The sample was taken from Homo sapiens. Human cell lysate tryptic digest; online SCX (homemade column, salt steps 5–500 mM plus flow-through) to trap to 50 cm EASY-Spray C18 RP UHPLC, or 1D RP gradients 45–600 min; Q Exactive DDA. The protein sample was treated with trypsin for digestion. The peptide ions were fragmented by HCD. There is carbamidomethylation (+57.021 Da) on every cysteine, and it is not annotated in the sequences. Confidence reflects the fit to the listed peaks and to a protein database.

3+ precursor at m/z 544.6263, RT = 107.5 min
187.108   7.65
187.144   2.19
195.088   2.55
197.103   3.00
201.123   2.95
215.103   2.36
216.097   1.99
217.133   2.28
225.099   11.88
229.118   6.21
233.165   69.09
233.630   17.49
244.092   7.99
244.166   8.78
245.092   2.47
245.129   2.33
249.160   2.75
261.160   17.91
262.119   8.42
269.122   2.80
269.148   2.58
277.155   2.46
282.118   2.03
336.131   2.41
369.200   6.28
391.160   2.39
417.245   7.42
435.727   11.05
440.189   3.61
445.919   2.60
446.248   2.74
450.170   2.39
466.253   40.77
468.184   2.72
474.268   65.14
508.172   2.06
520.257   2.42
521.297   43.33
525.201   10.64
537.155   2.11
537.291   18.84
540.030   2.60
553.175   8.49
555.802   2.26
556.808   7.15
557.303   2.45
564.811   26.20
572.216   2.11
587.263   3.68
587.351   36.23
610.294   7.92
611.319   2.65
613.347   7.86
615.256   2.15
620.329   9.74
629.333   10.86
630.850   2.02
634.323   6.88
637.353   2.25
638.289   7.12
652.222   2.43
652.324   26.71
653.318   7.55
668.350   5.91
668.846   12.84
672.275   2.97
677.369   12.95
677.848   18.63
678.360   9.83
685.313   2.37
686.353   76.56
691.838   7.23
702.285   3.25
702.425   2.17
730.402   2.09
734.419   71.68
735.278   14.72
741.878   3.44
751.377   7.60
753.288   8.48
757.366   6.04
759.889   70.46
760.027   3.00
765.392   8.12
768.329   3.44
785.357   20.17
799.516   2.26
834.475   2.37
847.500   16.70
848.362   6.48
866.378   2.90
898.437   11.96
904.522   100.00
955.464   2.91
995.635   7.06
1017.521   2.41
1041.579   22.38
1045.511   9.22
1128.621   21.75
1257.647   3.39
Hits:
- LFNESHGIFLGLQ(+0.98)R, probability 99%
Modified residues: deamidation on Q13 | Chemical formula: C75H114N20O21 | Monoisotopic mass: 1630.8467 Da | Source protein: Nuclear pore complex protein Nup85 (NUP85, Q9BW27) | Residues: 71-84 | Residues the ladder does not order: L12-R14
Assignments:
195.088	internal HG
197.103	internal SH-CO
216.097	internal NE-CO
225.099	internal SH
233.165	a2
244.092	internal NE
261.160	b2
262.119	internal FN
282.118	internal SHG
391.160	internal FNE
417.245	y3
468.184	internal NESH
474.268	y4
521.297	y9^2
555.802	y10-H2O^2
564.811	y10^2
587.351	y5
620.329	y11-H2O^2
629.333	y11^2
677.848	y12-NH3^2
686.353	y12^2
734.419	y6
751.377	y13-NH3^2
757.366	a7
759.889	y13^2
768.329	b7-NH3
785.357	b7
847.500	y7
898.437	b8
904.522	y8
1017.521	a9
1041.579	y9
1045.511	b9
1128.621	y10
1257.647	y11